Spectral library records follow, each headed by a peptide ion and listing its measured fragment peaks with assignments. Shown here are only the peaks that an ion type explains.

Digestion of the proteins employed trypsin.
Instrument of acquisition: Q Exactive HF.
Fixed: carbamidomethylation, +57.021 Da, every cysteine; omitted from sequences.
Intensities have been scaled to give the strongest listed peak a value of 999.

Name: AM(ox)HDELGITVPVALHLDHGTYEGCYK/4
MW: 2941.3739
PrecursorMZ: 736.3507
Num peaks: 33
229.116 71 internal-LD
251.148 67 internal-LH
268.165 542 internal-PVA
310.175 133 y2
366.176 88 internal-HLD
470.205 88 y3
471.164 72 b4
483.719 254 b9-H2O(2+)
492.726 71 b9(2+)
518.304 296 internal-PVALH
527.227 258 y4
572.213 78 a5
600.205 136 b5
620.626 129 y16(3+)
631.393 97 internal-PVALHL
656.267 61 y5
706.313 136 b7-CH4SO
713.290 340 b6
740.314 247 y12(2+)
770.314 823 b7
796.860 132 y13(2+)
832.383 139 y14(2+)
881.910 254 y15(2+)
883.404 334 b8
921.421 136 y16-H2O(2+)
930.438 999 y16(2+)
966.435 520 b9-H2O
977.394 246 y8
984.440 108 b9
985.436 110 b9 M+1
1114.461 246 y9
1229.475 222 y10
1342.566 145 y11
Posterior probability: 0.99

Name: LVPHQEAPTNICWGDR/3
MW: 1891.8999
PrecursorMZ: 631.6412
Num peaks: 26
133.043 82 immonium C(cam)
158.093 68 y1-NH3
159.091 212 immonium W
175.119 483 y1
185.165 999 a2
213.160 314 b2
215.138 96 b4-H2O(2+)
295.140 63 internal-PTN-H2O
313.151 65 internal-PTN
347.166 224 y3
363.179 123 internal-PHQ
492.216 175 internal-PHQE
533.246 451 y4
535.265 86 b10-H2O(2+)
563.257 350 internal-PHQEA
575.319 104 b5
693.273 660 y5
765.369 63 b13-NH3(2+)
773.876 67 b13(2+)
775.412 196 b7
806.359 189 y6
920.398 192 y7
1021.445 94 y8
1087.545 74 b10
1101.480 62 y9-NH3
1118.505 108 y9
Posterior probability: 0.99

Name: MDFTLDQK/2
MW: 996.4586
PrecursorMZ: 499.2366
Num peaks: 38
74.061 82 immonium T
84.045 74 immonium Q-NH3
84.081 133 immonium K-NH3
86.097 743 immonium L/I
101.071 76 immonium Q
104.053 999 immonium M
120.081 834 immonium F
129.102 239 y1-H2O
130.086 109 y1-NH3
147.113 171 y1
187.144 54 internal-TL-CO
197.128 14 internal-TL-H2O
215.139 63 internal-TL
219.080 220 a2
221.128 132 internal-FT-CO
229.117 18 internal-LD
231.112 46 internal-FT-H2O
235.108 101 internal-DF-CO
244.093 54 internal-DQ
247.074 304 b2
249.123 175 internal-FT
257.160 199 y2-H2O
258.144 373 y2-NH3
263.101 80 internal-DF
275.171 260 y2
330.165 74 internal-TLD
346.139 117 internal-DFT-H2O
357.175 33 internal-LDQ
364.150 104 internal-DFT
372.188 16 y3-H2O
373.171 45 y3-NH3
390.198 195 y3
394.143 13 b3
477.236 38 internal-DFTL
503.282 125 y4
604.328 133 y5
751.400 103 y6
866.425 63 y7
Posterior probability: 0.99

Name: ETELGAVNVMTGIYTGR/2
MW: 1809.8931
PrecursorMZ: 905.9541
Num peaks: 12
136.076 348 immonium Y
175.119 220 y1
213.087 324 b2-H2O
342.131 424 b3-H2O
512.236 262 b5-H2O
666.355 246 y6
767.396 348 y7
898.435 786 y8
997.507 298 y9
1111.544 823 y10
1210.619 742 y11
1338.679 999 y13
Posterior probability: 0.99

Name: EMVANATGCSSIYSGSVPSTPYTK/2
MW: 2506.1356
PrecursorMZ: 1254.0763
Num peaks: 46
185.091 25 internal-PS
186.088 26 internal-AN
230.149 21 y2-H2O
233.094 75 a2
248.160 121 y2
257.124 16 internal-ANA
261.087 74 b2
268.128 50 internal-PST-H2O
285.156 42 internal-VAN
286.137 19 internal-PST
342.147 70 b3-H2O
344.158 25 internal-NATG
356.190 16 internal-VANA
360.158 71 b3
362.170 80 internal-TPY
411.221 24 y3
413.187 20 b4-H2O
490.264 57 y4-H2O
508.276 579 y4
527.231 14 b5-H2O
528.214 54 b5-NH3
545.232 15 b5
591.313 28 y5-H2O
598.269 108 b6-H2O
599.256 75 b6-NH3
609.320 60 y5
616.279 44 b6
647.304 23 internal-PSTPYT
696.361 19 y6
699.309 49 b7-H2O
700.294 19 b7-NH3
756.326 18 b8-H2O
775.397 81 y7-H2O
793.408 999 y7
892.469 77 y8
979.499 20 y9
1036.516 72 y10
1090.429 14 b11-H2O
1123.562 109 y11
1286.622 119 y12
1399.707 26 y13
1486.766 43 y14
1573.762 26 y15
1790.805 58 y17
1891.841 23 y18
1892.852 40 y18 M+1
Posterior probability: 0.99